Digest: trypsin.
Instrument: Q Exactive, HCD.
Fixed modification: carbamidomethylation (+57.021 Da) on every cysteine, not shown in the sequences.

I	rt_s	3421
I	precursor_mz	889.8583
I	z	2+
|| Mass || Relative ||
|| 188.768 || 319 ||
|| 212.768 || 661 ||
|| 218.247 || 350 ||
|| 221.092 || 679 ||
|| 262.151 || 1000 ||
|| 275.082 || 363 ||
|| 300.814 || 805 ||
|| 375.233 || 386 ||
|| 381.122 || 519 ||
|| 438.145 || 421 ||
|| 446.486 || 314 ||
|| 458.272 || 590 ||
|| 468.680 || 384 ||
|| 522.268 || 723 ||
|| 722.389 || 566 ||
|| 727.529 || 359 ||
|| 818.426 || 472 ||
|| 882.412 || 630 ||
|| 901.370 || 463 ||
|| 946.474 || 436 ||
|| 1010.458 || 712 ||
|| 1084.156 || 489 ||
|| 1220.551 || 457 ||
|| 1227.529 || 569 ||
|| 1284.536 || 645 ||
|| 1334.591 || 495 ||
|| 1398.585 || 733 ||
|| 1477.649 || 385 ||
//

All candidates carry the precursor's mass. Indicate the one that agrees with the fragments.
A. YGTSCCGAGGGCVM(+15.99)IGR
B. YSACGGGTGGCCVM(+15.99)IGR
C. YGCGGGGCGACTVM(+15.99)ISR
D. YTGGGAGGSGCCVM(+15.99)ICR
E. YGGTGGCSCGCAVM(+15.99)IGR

Pick C, YGCGGGGCGACTVM(+15.99)ISR. Series b and y, matched ions: 1 for A, 0 for B, 12 for C, 0 for D and 1 for E.

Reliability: secure
Matched peaks:
m/z 262.151: y2
m/z 375.233: y3
m/z 522.268: y4
m/z 722.389: y6
m/z 882.412: y7
m/z 1010.458: y9
m/z 1227.529: y11
m/z 1284.536: y12
m/z 1398.585: y14
m/z 221.092: b2
m/z 381.122: b3
m/z 438.145: b4
m/z 458.272: y4-64
m/z 946.474: y9-64
m/z 1220.551: y12-64
m/z 1334.591: y14-64
m/z 275.082: int(GCG)